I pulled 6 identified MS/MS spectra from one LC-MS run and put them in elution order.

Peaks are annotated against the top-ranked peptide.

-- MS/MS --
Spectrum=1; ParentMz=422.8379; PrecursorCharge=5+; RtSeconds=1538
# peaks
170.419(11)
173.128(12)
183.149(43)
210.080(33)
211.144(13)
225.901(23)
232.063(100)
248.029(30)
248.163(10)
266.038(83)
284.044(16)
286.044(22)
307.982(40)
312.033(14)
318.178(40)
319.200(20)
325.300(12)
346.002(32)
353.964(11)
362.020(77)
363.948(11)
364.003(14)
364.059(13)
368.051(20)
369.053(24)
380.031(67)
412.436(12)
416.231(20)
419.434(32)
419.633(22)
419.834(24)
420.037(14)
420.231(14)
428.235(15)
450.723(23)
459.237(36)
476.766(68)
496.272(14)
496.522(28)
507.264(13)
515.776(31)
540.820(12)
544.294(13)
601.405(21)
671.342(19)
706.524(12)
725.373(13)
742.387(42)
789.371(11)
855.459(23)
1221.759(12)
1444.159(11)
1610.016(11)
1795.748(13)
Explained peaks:
y9++ 476.766
y7 742.387
y9+++ 318.178
b8++ 459.237
prec-NH3^5 419.434
b9++ 515.776
prec-NH3^5 2nd isotope 419.834
y8 855.459
b8-NH3++ 450.723
prec-NH3^5 isotope 419.633
y3 319.200
y6 671.342
y8++ 428.235
prec-NH3^5 3rd isotope 420.037
b9-NH3++ 507.264
y10++ 540.820
y2 248.163
Peptide: KKGHHEAELKPLAQSHATK [90%]
Error: +4.2 ppm
Precursor neutral mass: 2109.153 Da

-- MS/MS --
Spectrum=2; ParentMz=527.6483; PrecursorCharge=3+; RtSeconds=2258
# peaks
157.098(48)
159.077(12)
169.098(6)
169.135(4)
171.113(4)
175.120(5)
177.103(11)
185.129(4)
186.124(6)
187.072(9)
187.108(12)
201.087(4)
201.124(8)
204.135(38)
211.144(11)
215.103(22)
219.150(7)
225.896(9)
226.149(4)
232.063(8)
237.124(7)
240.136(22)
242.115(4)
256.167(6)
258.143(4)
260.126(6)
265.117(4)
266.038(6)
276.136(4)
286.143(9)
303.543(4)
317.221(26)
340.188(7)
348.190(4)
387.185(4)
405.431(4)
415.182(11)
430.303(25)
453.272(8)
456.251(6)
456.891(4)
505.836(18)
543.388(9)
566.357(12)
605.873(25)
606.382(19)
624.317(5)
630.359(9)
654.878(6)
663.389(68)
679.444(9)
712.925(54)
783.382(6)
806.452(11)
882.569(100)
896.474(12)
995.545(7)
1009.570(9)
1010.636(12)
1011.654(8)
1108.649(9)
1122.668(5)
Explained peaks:
y8 882.569
y12++ 663.389
y13++ 712.925
b2 157.098
y2 204.135
y3 317.221
y4 430.303
y11++ 605.873
internal-EK-H2O 240.136
internal-VD 215.103
y9++ 505.836
internal-DA-CO 159.077
internal-PELIL 566.357
y2-NH3 187.108
internal-VDAE 415.182
internal-VDA 286.143
internal-DA 187.072
internal-PELILL 679.444
y5 543.388
internal-PELI 453.272
internal-PEL 340.188
y2-H2O 186.124
b3 256.167
y12-NH3++ 654.878
internal-AE 201.087
internal-EK 258.143
internal-LG 171.113
Peptide: GVVDAEKPELILLGK [99%]
Error: +2.9 ppm
Precursor neutral mass: 1579.923 Da

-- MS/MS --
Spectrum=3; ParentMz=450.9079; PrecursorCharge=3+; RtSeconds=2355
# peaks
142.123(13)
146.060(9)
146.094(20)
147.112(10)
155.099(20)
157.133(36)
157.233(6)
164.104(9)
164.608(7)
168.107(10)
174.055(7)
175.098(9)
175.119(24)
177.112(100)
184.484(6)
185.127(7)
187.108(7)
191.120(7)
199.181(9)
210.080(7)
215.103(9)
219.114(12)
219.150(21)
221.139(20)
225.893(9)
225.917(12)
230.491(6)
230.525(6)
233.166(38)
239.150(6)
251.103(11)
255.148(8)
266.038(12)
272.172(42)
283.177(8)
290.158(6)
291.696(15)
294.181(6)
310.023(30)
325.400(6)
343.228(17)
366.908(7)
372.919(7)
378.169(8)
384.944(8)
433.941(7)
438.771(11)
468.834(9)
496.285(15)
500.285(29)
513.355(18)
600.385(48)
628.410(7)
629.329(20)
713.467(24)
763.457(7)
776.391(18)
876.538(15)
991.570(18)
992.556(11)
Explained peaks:
y2 272.172
a2 157.133
y4 500.285
y1 175.119
y5 629.329
y6 776.391
y2-NH3 255.148
b2 185.127
Peptide: AIFATAFEVEPR [99%]
Error: +2.9 ppm
Precursor neutral mass: 1349.702 Da

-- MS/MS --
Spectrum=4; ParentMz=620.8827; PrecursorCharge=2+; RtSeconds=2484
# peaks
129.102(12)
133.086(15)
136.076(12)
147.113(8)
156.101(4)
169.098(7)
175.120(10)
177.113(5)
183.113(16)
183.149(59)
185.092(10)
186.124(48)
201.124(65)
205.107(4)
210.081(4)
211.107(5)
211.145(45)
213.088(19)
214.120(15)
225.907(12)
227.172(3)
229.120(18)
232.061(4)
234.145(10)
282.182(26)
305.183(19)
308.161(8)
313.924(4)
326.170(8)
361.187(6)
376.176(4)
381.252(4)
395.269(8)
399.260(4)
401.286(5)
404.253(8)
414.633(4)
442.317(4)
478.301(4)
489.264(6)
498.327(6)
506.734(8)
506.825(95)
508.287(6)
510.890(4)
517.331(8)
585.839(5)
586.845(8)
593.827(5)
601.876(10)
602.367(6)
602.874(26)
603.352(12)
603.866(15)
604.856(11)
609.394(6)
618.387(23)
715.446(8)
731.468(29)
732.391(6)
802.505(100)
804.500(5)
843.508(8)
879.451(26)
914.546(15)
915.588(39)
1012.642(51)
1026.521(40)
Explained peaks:
y8 802.505
y10++ 506.825
a2 201.124
internal-PL-CO 183.149
y10 1012.642
internal-PL 211.145
y9 915.588
y7 731.468
internal-PLA 282.182
y6 618.387
y3 305.183
b2 229.120
y1-H2O 129.102
y2 234.145
b3 326.170
y1 147.113
b3-H2O 308.161
y5 517.331
y4 404.253
internal-PLALTL 609.394
b2-H2O 211.107
internal-LALT 399.260
internal-VPLA 381.252
Peptide: EVPLALTLVASK [99%]
Error: +5.6 ppm
Precursor neutral mass: 1239.751 Da

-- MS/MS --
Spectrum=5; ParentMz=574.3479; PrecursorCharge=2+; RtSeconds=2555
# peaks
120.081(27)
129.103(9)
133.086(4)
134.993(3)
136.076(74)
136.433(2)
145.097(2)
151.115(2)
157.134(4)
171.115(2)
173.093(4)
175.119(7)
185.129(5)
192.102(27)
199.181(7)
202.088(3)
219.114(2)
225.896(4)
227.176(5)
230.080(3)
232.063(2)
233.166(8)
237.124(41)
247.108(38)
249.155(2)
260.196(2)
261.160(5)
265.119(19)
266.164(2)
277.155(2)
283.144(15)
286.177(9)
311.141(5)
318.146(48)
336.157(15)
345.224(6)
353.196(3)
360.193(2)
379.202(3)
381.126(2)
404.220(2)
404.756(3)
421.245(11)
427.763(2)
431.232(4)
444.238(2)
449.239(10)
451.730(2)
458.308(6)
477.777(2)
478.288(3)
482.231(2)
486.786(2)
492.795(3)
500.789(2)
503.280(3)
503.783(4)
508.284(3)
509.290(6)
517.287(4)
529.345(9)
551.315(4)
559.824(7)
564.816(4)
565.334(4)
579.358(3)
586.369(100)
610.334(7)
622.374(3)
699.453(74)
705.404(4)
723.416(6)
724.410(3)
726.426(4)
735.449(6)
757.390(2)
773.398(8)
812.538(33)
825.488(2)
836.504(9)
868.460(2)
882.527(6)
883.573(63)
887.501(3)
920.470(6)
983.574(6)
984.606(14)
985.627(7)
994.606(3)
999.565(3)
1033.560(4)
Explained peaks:
y6 586.369
y7 699.453
imm(Y) 136.076
y9 883.573
b3-H2O 318.146
a2 237.124
b2-H2O 247.108
y8 812.538
b2 265.119
b3 336.157
a4 421.245
b4 449.239
internal-TAL 286.177
y5 529.345
internal-LI-CO 199.181
y1 175.119
y3 345.224
y4 458.308
internal-AL 185.129
internal-LI 227.176
internal-TA 173.093
b4-H2O 431.232
prec-H2O++ 565.334
internal-AL-CO 157.134
internal-IG 171.115
internal-TA-CO 145.097
Peptide: YTALIGALGLR [99%]
Error: +4.5 ppm
Precursor neutral mass: 1146.681 Da

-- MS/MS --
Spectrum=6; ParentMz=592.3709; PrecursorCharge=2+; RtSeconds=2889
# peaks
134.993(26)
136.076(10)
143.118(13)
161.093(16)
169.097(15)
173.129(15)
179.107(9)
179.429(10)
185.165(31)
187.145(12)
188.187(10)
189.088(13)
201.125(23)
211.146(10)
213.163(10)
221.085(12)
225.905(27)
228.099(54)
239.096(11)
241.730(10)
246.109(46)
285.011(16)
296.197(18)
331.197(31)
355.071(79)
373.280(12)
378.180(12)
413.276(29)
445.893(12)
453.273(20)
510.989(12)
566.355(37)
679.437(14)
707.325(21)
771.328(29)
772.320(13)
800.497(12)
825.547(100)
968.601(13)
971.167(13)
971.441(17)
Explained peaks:
y7 825.547
b3-H2O 228.099
b3 246.109
internal-PLIEI 566.355
y7++ 413.276
internal-PLIE 453.273
a2 161.093
internal-PLIEIL 679.437
b2 189.088
y3 373.280
Peptide: TSGLPLIEILK [90%]
Error: +4.1 ppm
Precursor neutral mass: 1182.727 Da

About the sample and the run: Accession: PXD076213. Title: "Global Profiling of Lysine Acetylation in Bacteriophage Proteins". Cleavage enzyme: trypsin. Mass spectrometer Q Exactive HF, fragmentation HCD.